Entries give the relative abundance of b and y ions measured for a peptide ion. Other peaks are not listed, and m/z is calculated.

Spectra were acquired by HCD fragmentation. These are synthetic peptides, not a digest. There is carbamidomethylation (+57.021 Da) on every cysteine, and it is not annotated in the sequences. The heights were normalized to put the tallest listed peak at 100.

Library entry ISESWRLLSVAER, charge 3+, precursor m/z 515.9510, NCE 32
175.119 : 10 <y1>
188.103 : 1 <y3^2+>
201.123 : 8 <b2>
304.162 : 1 <y2>
330.166 : 1 <b3>
375.199 : 3 <y3>
380.193 : 1 <b6^2+>
417.198 : 1 <b4>
436.735 : 1 <b7^2+>
472.288 : 1 <y8^2+>
474.267 : 2 <y4>
536.793 : 1 <b9^2+>
561.299 : 8 <y5>
565.327 : 4 <y9^2+>
608.844 : 19 <y10^2+>
673.365 : 36 <y11^2+>
716.881 : 100 <y12^2+>
759.378 : 1 <b6>
787.467 : 5 <y7>
872.462 : 2 <b7>
985.547 : 1 <b8>
1072.579 : 1 <b9>

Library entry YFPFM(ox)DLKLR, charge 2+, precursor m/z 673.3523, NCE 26
175.119 : 1 <y1>
288.203 : 1 <y2>
311.139 : 7 <b2>
396.226 : 1 <y6^2+>
408.192 : 1 <b3>
416.298 : 1 <y3>
469.760 : 2 <y7^2+>
518.286 : 100 <y8^2+>
529.382 : 1 <y4>
591.821 : 7 <y9^2+>
644.409 : 2 <y5>
791.444 : 3 <y6>
817.323 : 1 <b6>
938.513 : 3 <y7>
1035.566 : 24 <y8>
1171.586 : 1 <b9>

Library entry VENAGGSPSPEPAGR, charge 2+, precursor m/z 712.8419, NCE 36
175.119 : 5 <y1>
229.118 : 27 <b2>
232.140 : 5 <y2>
303.178 : 2 <y3>
343.161 : 22 <b3>
357.182 : 1 <y7^2+>
400.230 : 48 <y4>
405.709 : 3 <y8^2+>
414.198 : 4 <b4>
449.225 : 1 <y9^2+>
528.241 : 1 <b6>
529.273 : 3 <y5>
615.273 : 2 <b7>
626.326 : 29 <y6>
713.358 : 10 <y7>
810.410 : 100 <y8>
897.442 : 16 <y9>
954.464 : 21 <y10>
1011.485 : 53 <y11>
1082.522 : 16 <y12>
1196.565 : 12 <y13>
1325.608 : 1 <y14>

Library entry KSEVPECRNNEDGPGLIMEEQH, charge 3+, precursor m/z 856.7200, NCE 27
156.077 : 100 <y1>
216.134 : 5 <b2>
284.135 : 11 <y2>
413.178 : 10 <y3>
444.245 : 29 <b4>
542.221 : 8 <y4>
673.261 : 27 <y5>
729.818 : 38 <b12^2+>
786.345 : 15 <y6>
835.365 : 15 <b15^2+>
891.907 : 21 <b16^2+>
948.449 : 24 <b17^2+>
949.910 : 8 <y16^2+>
956.451 : 7 <y8>
1013.970 : 9 <b18^2+>
1062.957 : 83 <y18^2+>
1078.491 : 10 <b19^2+>
1100.515 : 15 <b9>
1110.525 : 17 <y10>
1112.491 : 14 <y19^2+>
1143.012 : 21 <b20^2+>
1177.013 : 9 <y20^2+>
1207.042 : 27 <b21^2+>
1220.529 : 20 <y21^2+>

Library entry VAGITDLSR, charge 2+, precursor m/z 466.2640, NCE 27
171.113 : 34 <b2>
175.119 : 2 <y1>
228.134 : 20 <b3>
262.151 : 2 <y2>
296.158 : 1 <y5^2+>
341.218 : 3 <b4>
352.701 : 2 <y6^2+>
375.235 : 9 <y3>
381.211 : 1 <y7^2+>
416.730 : 2 <y8^2+>
442.266 : 1 <b5>
490.262 : 10 <y4>
557.293 : 1 <b6>
591.310 : 66 <y5>
704.394 : 7 <y6>
761.415 : 100 <y7>
832.452 : 38 <y8>

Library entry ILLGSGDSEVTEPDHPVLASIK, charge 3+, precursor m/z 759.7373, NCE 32
147.113 : 14 <y1>
227.175 : 100 <b2>
260.197 : 5 <y2>
340.259 : 4 <b3>
347.229 : 13 <y3>
397.281 : 4 <b4>
418.266 : 11 <y4>
432.769 : 3 <y8^2+>
531.350 : 8 <y5>
538.809 : 14 <y10^2+>
603.330 : 2 <y11^2+>
653.854 : 13 <y12^2+>
703.388 : 12 <y13^2+>
727.471 : 34 <y7>
767.909 : 3 <y14^2+>
811.425 : 13 <y15^2+>
864.530 : 12 <y8>
868.939 : 3 <y16^2+>
897.449 : 13 <y17^2+>
930.473 : 2 <b18^2+>
940.965 : 11 <y18^2+>
969.476 : 30 <y19^2+>
1026.018 : 21 <y20^2+>
1076.610 : 56 <y10>
1205.652 : 10 <y11>
1306.700 : 31 <y12>
1405.769 : 10 <y13>
1621.843 : 2 <y15>

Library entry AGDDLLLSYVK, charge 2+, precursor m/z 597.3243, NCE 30
129.066 : 29 <b2>
147.113 : 40 <y1>
244.093 : 29 <b3>
246.181 : 20 <y2>
359.120 : 49 <b4>
409.245 : 15 <y3>
472.204 : 22 <b5>
496.277 : 56 <y4>
585.288 : 17 <b6>
609.361 : 89 <y5>
698.372 : 6 <b7>
722.445 : 100 <y6>
835.529 : 23 <y7>
950.556 : 22 <y8>
1065.583 : 20 <y9>
1122.604 : 20 <y10>

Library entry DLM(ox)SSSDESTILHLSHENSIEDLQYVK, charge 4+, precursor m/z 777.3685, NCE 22
147.113 : 1 <y1>
229.118 : 16 <b2>
376.154 : 18 <b3>
463.186 : 5 <b4>
773.359 : 24 <b14^2+>
824.075 : 5 <y21^3+>
853.085 : 25 <y22^3+>
882.096 : 36 <y23^3+>
894.457 : 7 <y7>
906.450 : 5 <y15^2+>
911.107 : 100 <y24^3+>
954.431 : 13 <b25^3+>
960.119 : 63 <y25^3+>
962.992 : 5 <y16^2+>
1279.125 : 2 <y22^2+>

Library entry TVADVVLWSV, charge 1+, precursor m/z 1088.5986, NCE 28
201.123 : 10 <b2>
387.187 : 48 <b4>
391.198 : 17 <y3>
486.256 : 96 <b5>
585.324 : 100 <b6>
603.350 : 6 <y5>
698.408 : 49 <b7>
884.488 : 33 <b8>
971.520 : 15 <b9>

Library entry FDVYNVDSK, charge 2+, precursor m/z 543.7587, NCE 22
147.113 : 2 <y1>
234.145 : 16 <y2>
263.103 : 84 <b2>
349.172 : 11 <y3>
362.171 : 32 <b3>
363.177 : 3 <y6^2+>
412.711 : 14 <y7^2+>
448.240 : 8 <y4>
470.225 : 1 <y8^2+>
525.234 : 4 <b4>
562.283 : 37 <y5>
639.277 : 3 <b5>
725.346 : 100 <y6>
738.346 : 3 <b6>
824.415 : 98 <y7>
853.373 : 6 <b7>
939.442 : 37 <y8>